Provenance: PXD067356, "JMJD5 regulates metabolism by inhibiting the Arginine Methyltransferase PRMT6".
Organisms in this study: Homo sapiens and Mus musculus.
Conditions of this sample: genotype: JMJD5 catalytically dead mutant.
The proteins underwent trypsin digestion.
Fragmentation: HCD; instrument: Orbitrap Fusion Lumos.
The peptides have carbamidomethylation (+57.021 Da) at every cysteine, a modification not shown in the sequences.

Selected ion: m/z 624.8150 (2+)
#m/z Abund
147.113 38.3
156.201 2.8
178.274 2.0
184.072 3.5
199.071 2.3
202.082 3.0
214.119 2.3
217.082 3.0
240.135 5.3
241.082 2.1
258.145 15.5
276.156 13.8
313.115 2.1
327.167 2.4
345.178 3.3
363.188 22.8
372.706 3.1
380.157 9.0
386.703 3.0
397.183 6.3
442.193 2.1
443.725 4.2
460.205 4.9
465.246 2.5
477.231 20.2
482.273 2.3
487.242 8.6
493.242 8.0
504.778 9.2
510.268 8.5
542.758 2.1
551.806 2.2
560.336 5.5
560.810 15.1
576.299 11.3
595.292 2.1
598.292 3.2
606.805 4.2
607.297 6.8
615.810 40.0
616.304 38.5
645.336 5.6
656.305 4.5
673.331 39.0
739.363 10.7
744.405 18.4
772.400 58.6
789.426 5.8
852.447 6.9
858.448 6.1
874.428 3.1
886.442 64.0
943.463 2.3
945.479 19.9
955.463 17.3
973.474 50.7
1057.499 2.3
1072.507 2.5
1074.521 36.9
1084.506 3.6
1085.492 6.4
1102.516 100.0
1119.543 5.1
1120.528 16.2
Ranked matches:
* [Gln->pyro-Glu]-QERLYVNSEK 99%
Elemental formula: C54H85N15O19; Calculated mass: 1247.6146 Da; Intensity explained: 88%; Backbone bonds with an ion: 8 of 9; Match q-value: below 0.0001; Observed mass: 1247.615 Da; Order taken from the database: Q1-E2
Peaks accounted for: y1 at 147.113; y2 at 276.156; y3 at 363.188; y4 at 477.231; y5 at 576.299; y6 at 739.363; y7 at 852.447; y8++ at 504.778; b2 at 241.082; b3 at 397.183; b4 at 510.268; b5 at 673.331; b6 at 772.400; b6++ at 386.703; b7 at 886.442; b7++ at 443.725; b8 at 973.474; b8++ at 487.242; b9 at 1102.516; y2-H2O at 258.145; y3-H2O at 345.178; y4-NH3 at 460.205; b3-NH3 at 380.157; b4-NH3 at 493.242; b5-NH3 at 656.305; b8-H2O at 955.463; b9-H2O at 1084.506; b9-NH3 at 1085.492; b9-H2O++ at 542.758; a4 at 482.273; a5 at 645.336; a6 at 744.405; a7 at 858.448; a8 at 945.479; a9 at 1074.521; precursor-H2O++ at 615.810; precursor-NH3++ at 616.304; int NS-H2O at 184.072; int SE-H2O at 199.071; int NS at 202.082; int VN at 214.119; int SE at 217.082